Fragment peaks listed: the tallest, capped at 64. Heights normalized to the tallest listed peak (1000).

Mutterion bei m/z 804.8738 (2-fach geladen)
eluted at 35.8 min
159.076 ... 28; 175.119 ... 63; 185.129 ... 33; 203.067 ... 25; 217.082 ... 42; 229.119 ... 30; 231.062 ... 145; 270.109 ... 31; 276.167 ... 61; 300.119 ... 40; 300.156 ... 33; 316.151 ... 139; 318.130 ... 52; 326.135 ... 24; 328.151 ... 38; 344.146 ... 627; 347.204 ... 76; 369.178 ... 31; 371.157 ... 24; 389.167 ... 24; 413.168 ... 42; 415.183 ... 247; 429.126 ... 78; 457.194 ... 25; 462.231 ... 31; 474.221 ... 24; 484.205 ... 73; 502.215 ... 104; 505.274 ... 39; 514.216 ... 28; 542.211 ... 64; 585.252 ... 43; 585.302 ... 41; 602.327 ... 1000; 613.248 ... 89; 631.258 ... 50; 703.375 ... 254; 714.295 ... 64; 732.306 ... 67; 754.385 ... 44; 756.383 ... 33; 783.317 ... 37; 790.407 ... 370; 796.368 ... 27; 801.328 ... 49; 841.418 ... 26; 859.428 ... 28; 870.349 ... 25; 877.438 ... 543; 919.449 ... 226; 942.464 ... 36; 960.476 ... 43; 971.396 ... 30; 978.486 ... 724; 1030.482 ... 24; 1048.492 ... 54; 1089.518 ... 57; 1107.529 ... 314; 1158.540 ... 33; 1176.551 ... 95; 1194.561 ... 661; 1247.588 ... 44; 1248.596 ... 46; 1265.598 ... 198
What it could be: {"DDLASETSSTPGTATR": "secure, 99%"}
Modifications: none; Formula: C63H105N19O30; Calculated monoisotopic mass: 1607.7275 Da; Matched intensity: 87%; Bonds covered: 13 of 15; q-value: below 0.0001; Observed mass: 1607.733 Da
Interpreted peaks: [(175.119, "y(1)"), (276.167, "y(2)"), (347.204, "y(3)"), (505.274, "y(5)"), (602.327, "y(6)"), (703.375, "y(7)"), (790.407, "y(8)"), (877.438, "y(9)"), (978.486, "y(10)"), (1107.529, "y(11)"), (1194.561, "y(12)"), (1265.598, "y(13)"), (231.062, "b(2)"), (344.146, "b(3)"), (415.183, "b(4)"), (502.215, "b(5)"), (631.258, "b(6)"), (732.306, "b(7)"), (585.302, "y(6)-17"), (859.428, "y(9)-18"), (960.476, "y(10)-18"), (1089.518, "y(11)-18"), (1176.551, "y(12)-18"), (1247.588, "y(13)-18"), (326.135, "b(3)-18"), (484.205, "b(5)-18"), (613.248, "b(6)-18"), (714.295, "b(7)-18"), (801.328, "b(8)-18"), (203.067, "a(2)"), (316.151, "a(3)"), (474.221, "a(5)"), (159.076, "internal-AS"), (185.129, "internal-LA"), (217.082, "internal-SE"), (229.119, "internal-DL"), (300.119, "internal-SET-18"), (300.156, "internal-DLA"), (318.130, "internal-SET"), (389.167, "internal-ASET"), (1248.596, "y(13)-18+i")]

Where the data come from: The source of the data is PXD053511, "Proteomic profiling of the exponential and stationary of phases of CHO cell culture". The biological material was derived from Cricetulus griseus. Sample details: strain: CHO-K1GS (non-antibody producing); material: cell pellet; medium: CD FortiCHO with 4 mM L-glutamine; treatment: cycloheximide before harvest; dose: 100 µg/ml for 5 min; time: 96 h (exponential phase). Digest: trypsin. Fragmentation by HCD; spectra measured on Orbitrap Eclipse.